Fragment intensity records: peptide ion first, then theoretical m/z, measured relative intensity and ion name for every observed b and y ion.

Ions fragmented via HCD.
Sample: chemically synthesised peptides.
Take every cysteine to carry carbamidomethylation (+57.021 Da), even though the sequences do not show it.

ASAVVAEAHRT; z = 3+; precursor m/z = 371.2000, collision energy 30
120.07 5 y1
159.08 30 b2
207.12 6 y3²⁺
230.11 2 b3
242.63 6 y4²⁺
276.17 8 y2
307.16 5 y5²⁺
329.18 3 b4
342.67 28 y6²⁺
392.21 28 y7²⁺
413.23 17 y3
441.74 7 y8²⁺
477.26 3 y9²⁺
484.26 40 y4
520.78 2 y10²⁺
613.31 44 y5
684.34 100 y6
783.41 56 y7
882.48 5 y8

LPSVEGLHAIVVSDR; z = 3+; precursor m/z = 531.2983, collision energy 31
175.12 22 y1
211.14 15 b2
298.18 3 b3
377.18 11 y3
417.23 14 b8²⁺
448.75 18 y8²⁺
452.75 25 b9²⁺
476.25 22 y4
505.29 3 y9²⁺
509.29 3 b10²⁺
526.29 2 b5
533.80 15 y10²⁺
558.82 3 b11²⁺
575.31 37 y5
583.31 8 b6
598.33 29 y11²⁺
647.86 32 y12²⁺
688.40 28 y6
691.38 100 y13²⁺
739.90 58 y14²⁺
759.44 31 y7
833.45 2 b8
896.49 15 y8
904.49 3 b9
1009.58 2 y9
1066.60 5 y10
1195.64 3 y11

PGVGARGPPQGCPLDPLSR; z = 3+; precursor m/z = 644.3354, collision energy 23
399.23 40 y7²⁺
459.25 40 b10²⁺
472.29 60 y4
567.78 100 b12²⁺
730.36 80 b15²⁺
797.45 100 y7
839.43 40 y16²⁺
888.96 20 y17²⁺
917.50 40 b10

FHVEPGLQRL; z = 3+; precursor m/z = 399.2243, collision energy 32
132.10 6 y1
265.18 2 y4²⁺
285.13 74 b2
288.20 9 y2
305.65 1 b5²⁺
342.21 4 y6²⁺
384.20 52 b3
416.26 100 y3
513.25 40 b4
529.35 29 y4
586.37 38 y5
667.32 13 b6
683.42 6 y6

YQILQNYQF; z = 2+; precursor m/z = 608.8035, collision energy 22
166.09 100 y1
292.13 49 b2
294.14 30 y2
405.21 35 b3
457.21 10 y3
518.30 25 b4
571.25 13 y4
646.36 27 b5
699.31 13 y5
760.40 63 b6
923.46 29 b7
1051.52 32 b8

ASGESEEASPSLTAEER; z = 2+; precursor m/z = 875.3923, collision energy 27
159.08 2 b2
175.12 3 y1
216.10 2 b3
304.16 6 y2
345.14 9 b4
432.17 4 b5
433.20 5 y3
504.24 8 y4
561.22 6 b6
605.29 16 y5
690.26 14 b7
703.33 1 y13²⁺
718.37 4 y6
761.29 12 b8
796.36 2 y15²⁺
805.41 5 y7
848.33 11 b9
902.46 100 y8
989.49 62 y9
1060.53 42 y10
1145.50 2 b12
1189.57 26 y11
1318.61 11 y12
1405.64 16 y13

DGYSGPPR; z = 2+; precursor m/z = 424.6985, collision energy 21
173.06 7 b2
175.12 4 y1
257.14 3 y5²⁺
272.17 3 y2
336.12 13 b3
338.67 18 y6²⁺
369.22 35 y3
423.15 12 b4
426.25 78 y4
480.17 5 b5
513.28 100 y5
676.34 10 y6
733.36 5 y7